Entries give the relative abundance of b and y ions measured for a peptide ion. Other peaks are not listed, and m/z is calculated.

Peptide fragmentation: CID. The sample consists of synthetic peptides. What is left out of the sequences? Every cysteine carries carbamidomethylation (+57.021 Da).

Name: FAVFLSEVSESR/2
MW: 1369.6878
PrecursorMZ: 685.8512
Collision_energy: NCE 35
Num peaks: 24
219.113 99 b2+
262.151 139 y2+
318.181 166 b3+
391.194 233 y3+
397.188 9 y7++
465.250 129 b4+
478.226 454 y4+
527.264 32 y9++
576.798 132 y10++
577.294 419 y5+
578.334 504 b5+
612.317 22 y11++
665.366 116 b6+
706.337 286 y6+
793.369 999 y7+
794.408 478 b7+
893.477 253 b8+
906.453 440 y8+
980.509 134 b9+
1053.521 486 y9+
1109.551 66 b10+
1152.589 109 y10+
1196.583 45 b11+
1223.627 12 y11+

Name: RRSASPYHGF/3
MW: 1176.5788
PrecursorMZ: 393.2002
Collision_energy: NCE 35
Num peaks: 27
157.108 8 b2++
166.086 162 y1+
180.587 1 y3++
200.624 14 b3++
223.108 264 y2+
236.143 11 b4++
262.119 3 y4++
279.659 44 b5++
313.210 31 b2+
328.185 27 b6++
354.161 13 y6++
360.167 56 y3+
409.717 999 b7++
433.196 1 y8++
471.279 4 b4+
478.246 937 b8++
506.757 215 b9++
511.246 4 y9++
523.230 11 y4+
558.311 3 b5+
620.283 29 y5+
655.363 6 b6+
707.315 4 y6+
778.352 4 y7+
818.427 13 b7+
865.384 1 y8+
955.486 1 b8+

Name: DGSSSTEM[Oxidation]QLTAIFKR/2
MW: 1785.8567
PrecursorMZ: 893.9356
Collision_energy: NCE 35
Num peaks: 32
260.088 6 b3+
303.214 38 y2+
347.120 15 b4+
434.152 8 b5+
450.282 277 y3+
535.199 180 b6+
562.318 35 y9++
563.366 166 y4+
634.404 348 y5+
664.242 62 b7+
677.363 90 y11++
720.879 60 y12++
735.451 291 y6+
764.395 149 y13++
807.911 82 y14++
811.277 51 b8+
836.422 999 y15++
848.535 235 y7+
939.336 42 b9+
976.594 104 y8+
1052.420 52 b10+
1123.629 192 y9+
1153.468 95 b11+
1224.505 47 b12+
1252.672 109 y10+
1337.589 73 b13+
1353.719 44 y11+
1440.752 22 y12+
1484.657 17 b14+
1527.784 11 y13+
1612.752 35 b15+
1614.816 1 y14+

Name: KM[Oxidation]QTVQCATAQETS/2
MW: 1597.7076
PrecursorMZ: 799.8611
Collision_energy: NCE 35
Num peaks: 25
276.138 14 b2+
336.140 65 y3+
404.196 59 b3+
464.199 160 y4+
482.223 55 b8++
505.244 101 b4+
535.236 114 y5+
568.265 98 b10++
604.312 458 b5+
632.295 208 b11++
636.284 194 y6+
696.816 699 b12++
707.321 83 y7+
732.371 309 b6+
747.340 999 b13++
867.351 217 y8+
892.402 103 b7+
963.439 355 b8+
995.410 417 y9+
1064.486 398 b9+
1094.478 64 y10+
1135.523 475 b10+
1195.526 40 y11+
1263.582 244 b11+
1392.625 37 b12+

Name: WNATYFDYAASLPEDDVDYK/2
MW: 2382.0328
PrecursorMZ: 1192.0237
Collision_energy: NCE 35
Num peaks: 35
372.167 5 b3+
425.203 17 y3+
473.214 7 b4+
524.271 20 y4+
626.291 2 y11++
636.278 16 b5+
639.298 37 y5+
661.809 1 y12++
743.341 10 y13++
754.325 28 y6+
783.346 20 b6+
874.388 1 y15++
883.368 14 y7+
898.373 36 b7+
955.920 4 y16++
980.421 999 y8+
1006.444 5 y17++
1061.436 38 b8+
1093.505 220 y9+
1132.473 63 b9+
1180.537 217 y10+
1203.510 24 b10+
1251.574 222 y11+
1290.543 40 b11+
1322.611 168 y12+
1403.627 107 b12+
1485.674 96 y13+
1500.679 1 b13+
1600.701 79 y14+
1629.722 6 b14+
1744.749 8 b15+
1747.770 88 y15+
1859.776 8 b16+
1910.833 25 y16+
1958.844 8 b17+

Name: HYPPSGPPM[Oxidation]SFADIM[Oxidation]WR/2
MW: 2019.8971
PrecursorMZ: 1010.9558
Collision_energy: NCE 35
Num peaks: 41
301.130 11 b2+
361.198 2 y2+
417.201 1 b8++
508.234 2 y3+
521.245 1 y8++
534.234 1 b10++
582.267 2 b5+
621.318 42 y4+
639.289 6 b6+
643.287 1 b12++
643.289 1 y10++
691.815 5 y11++
700.801 1 b13++
720.326 2 y12++
736.341 6 b7+
736.345 6 y5+
757.343 1 b14++
763.842 4 y13++
807.382 4 y6+
812.368 10 y14++
833.394 1 b8+
860.895 999 y15++
942.426 63 y16++
954.450 3 y7+
980.429 17 b9+
1041.482 4 y8+
1067.462 1 b10+
1188.518 1 y9+
1214.530 2 b11+
1285.567 3 b12+
1285.570 3 y10+
1382.623 12 y11+
1400.594 31 b13+
1439.645 7 y12+
1513.678 2 b14+
1526.677 2 y13+
1623.729 7 y14+
1660.713 1 b15+
1720.782 45 y15+
1846.793 2 b16+
1883.845 1 y16+

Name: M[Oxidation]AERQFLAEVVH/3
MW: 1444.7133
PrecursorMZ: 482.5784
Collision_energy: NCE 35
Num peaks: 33
156.077 70 y1+
177.610 1 y3++
219.080 23 b2+
242.132 3 y4++
252.615 6 b4++
255.145 47 y2+
277.650 59 y5++
316.645 70 b5++
334.192 71 y6++
348.122 14 b3+
354.214 83 y3+
390.179 450 b6++
407.727 23 y7++
446.721 467 b7++
483.256 1 y4+
504.223 15 b4+
546.761 118 b9++
549.806 36 y9++
554.293 999 y5+
596.295 55 b10++
614.328 121 y10++
632.282 78 b5+
645.829 19 b11++
649.846 53 y11++
667.377 265 y6+
779.350 229 b6+
814.446 26 y7+
892.435 39 b7+
942.504 5 y8+
963.472 7 b8+
1092.514 3 b9+
1098.605 1 y9+
1191.583 1 b10+

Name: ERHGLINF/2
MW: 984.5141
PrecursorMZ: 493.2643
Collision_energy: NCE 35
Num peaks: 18
166.086 83 y1+
280.129 520 y2+
286.151 160 b2+
297.161 16 b5++
350.692 2 y6++
353.703 91 b6++
393.213 142 y3+
410.725 999 b7++
423.210 82 b3+
428.743 130 y7++
480.231 43 b4+
506.297 17 y4+
563.319 27 y5+
593.315 308 b5+
700.378 205 y6+
706.399 792 b6+
820.442 71 b7+
856.479 5 y7+

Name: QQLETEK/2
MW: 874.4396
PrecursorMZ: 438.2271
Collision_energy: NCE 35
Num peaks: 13
147.113 104 y1+
257.124 110 b2+
276.155 213 y2+
310.169 70 y5++
370.208 76 b3+
374.198 113 y6++
377.203 999 y3+
499.251 62 b4+
506.246 724 y4+
600.299 230 b5+
619.330 432 y5+
729.341 39 b6+
747.388 54 y6+

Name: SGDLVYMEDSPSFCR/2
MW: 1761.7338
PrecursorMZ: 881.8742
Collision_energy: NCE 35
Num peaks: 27
260.088 26 b3+
335.150 16 y2+
373.172 23 b4+
472.240 64 b5+
482.218 12 y3+
564.726 2 y9++
569.250 129 y4+
635.304 57 b6+
646.258 14 y10++
666.303 187 y5+
752.334 30 y12++
753.335 108 y6+
766.344 66 b7+
868.362 87 y7+
895.387 27 b8+
997.404 121 y8+
1010.414 50 b9+
1097.446 104 b10+
1128.445 162 y9+
1194.498 999 b11+
1281.530 18 b12+
1291.508 332 y10+
1390.577 49 y11+
1428.599 16 b13+
1503.661 17 y12+
1588.629 13 b14+
1618.688 1 y13+

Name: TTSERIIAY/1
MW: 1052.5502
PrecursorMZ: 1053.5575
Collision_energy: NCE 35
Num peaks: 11
366.202 27 y3+
419.177 30 b4+
479.286 19 y4+
575.278 659 b5+
635.388 999 y5+
688.362 202 b6+
764.430 108 y6+
801.446 288 b7+
851.462 123 y7+
872.484 889 b8+
952.510 78 y8+

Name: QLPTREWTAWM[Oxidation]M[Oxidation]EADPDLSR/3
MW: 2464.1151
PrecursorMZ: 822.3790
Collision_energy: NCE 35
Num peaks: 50
242.150 26 b2+
245.635 1 y4++
262.151 25 y2+
294.161 10 y5++
339.203 1 b3+
351.674 5 y6++
363.201 7 b6++
375.235 86 y3+
387.193 3 y7++
440.250 5 b4+
451.714 44 y8++
456.240 11 b7++
490.262 8 y4+
525.232 36 y9++
542.283 40 b9++
587.315 680 y5+
596.352 30 b5+
598.750 252 y10++
635.322 37 b10++
691.789 186 y11++
702.342 293 y6+
708.840 75 b11++
725.394 26 b6+
727.308 180 y12++
773.379 237 y7+
777.832 188 y13++
782.358 178 b12++
846.879 75 b13++
870.871 12 y14++
882.398 158 b14++
902.421 100 y8+
911.473 54 b7+
935.393 28 y15++
939.911 283 b15++
988.438 29 b16++
1012.521 57 b8+
1013.443 83 y16++
1045.951 34 b17++
1049.457 176 y9+
1063.967 11 y17++
1083.558 178 b9+
1112.494 999 y18++
1146.009 22 b19++
1169.036 15 y19++
1196.492 94 y10+
1269.637 59 b10+
1382.572 24 y11+
1416.673 24 b11+
1554.656 2 y13+
1740.736 3 y14+

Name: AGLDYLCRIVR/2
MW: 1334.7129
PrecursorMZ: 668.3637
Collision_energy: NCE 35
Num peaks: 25
242.150 10 b3+
274.187 19 y2+
352.205 13 y5++
357.177 29 b4+
387.271 32 y3+
408.747 17 y6++
475.232 33 b8++
490.279 999 y7++
520.240 21 b5+
531.774 12 b9++
543.373 14 y4+
547.792 35 y8++
581.308 4 b10++
604.334 21 y9++
632.845 17 y10++
633.324 22 b6+
703.403 21 y5+
793.355 10 b7+
816.487 9 y6+
949.456 34 b8+
979.551 7 y7+
1062.540 42 b9+
1094.578 3 y8+
1161.609 167 b10+
1207.662 5 y9+